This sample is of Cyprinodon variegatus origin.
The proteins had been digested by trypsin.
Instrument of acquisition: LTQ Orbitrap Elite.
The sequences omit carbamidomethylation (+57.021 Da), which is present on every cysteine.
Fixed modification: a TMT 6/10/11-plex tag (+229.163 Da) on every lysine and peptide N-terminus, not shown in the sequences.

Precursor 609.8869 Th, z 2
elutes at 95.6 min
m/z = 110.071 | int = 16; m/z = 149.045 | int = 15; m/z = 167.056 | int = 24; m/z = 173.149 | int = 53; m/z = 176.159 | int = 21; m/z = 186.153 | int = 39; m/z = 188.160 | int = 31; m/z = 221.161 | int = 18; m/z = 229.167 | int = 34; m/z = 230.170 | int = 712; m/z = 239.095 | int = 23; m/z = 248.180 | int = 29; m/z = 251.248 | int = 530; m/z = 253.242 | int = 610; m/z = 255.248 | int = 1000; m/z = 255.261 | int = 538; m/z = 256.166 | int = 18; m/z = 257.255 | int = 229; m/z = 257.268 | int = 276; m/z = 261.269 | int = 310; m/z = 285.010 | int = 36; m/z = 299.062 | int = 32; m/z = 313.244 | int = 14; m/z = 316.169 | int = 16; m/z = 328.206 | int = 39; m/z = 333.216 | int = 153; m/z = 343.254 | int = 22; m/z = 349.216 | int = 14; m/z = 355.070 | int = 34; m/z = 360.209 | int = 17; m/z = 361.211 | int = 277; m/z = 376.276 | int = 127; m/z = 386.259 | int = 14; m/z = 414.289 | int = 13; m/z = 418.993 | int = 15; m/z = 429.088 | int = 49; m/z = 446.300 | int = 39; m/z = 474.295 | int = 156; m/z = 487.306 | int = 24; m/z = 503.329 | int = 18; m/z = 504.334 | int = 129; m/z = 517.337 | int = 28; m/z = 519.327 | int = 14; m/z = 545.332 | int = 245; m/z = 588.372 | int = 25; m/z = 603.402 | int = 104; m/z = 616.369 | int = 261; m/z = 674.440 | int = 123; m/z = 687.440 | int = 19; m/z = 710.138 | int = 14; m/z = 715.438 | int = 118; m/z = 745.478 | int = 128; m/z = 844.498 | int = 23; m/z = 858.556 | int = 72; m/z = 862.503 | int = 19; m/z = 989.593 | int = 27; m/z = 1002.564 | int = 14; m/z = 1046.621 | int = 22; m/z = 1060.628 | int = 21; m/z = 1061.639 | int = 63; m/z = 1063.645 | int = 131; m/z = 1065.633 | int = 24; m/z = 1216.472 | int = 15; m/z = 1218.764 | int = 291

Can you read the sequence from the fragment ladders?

The precursor has m/z 609.8869 and charge 2+, which gives a neutral mass of 1217.759 Da.

y series, read from the C-terminus, starting from water plus a proton (19.018):
y1 376.276: +357.258 = K(+229.16)
y2 504.334: +128.058 = Q
y3 603.402: +99.068 = V
y4 674.440: +71.038 = A
y5 745.478: +71.038 = A
y6 858.556: +113.078 = L/I
Spacing between the final y ion and MH+: 360.21 = M with the terminal +229.16

b series, reading in from the N-terminus, initial value a proton (1.007):
b1 361.211: +360.204 = M with the terminal +229.16
b2 474.295: +113.084 = L/I
b3 545.332: +71.037 = A
b4 616.369: +71.037 = A
b5 715.438: +99.069 = V
What remains between the final b ion and the whole peptide (MH+, less water)? 485.32 = maybe K(+229.16) + Q; order not shown

The peptide MLAAVQK is the match, with a theoretical mass of 1217.757 Da. Note that the steps do not separate L from I.

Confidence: very strong, 99%
Peak labels:
intact tag 230.170
p 1218.764
b1 361.211
b4 616.369
b3 545.332
b2 474.295
a1 333.216
y2 504.334
y5 745.478
y1 376.276
y4 674.440
b5 715.438
y3 603.402
y6 858.556
a2 446.300
a3 517.337
a4 588.372
y2-17 487.306
a5 687.440
int LAA 256.166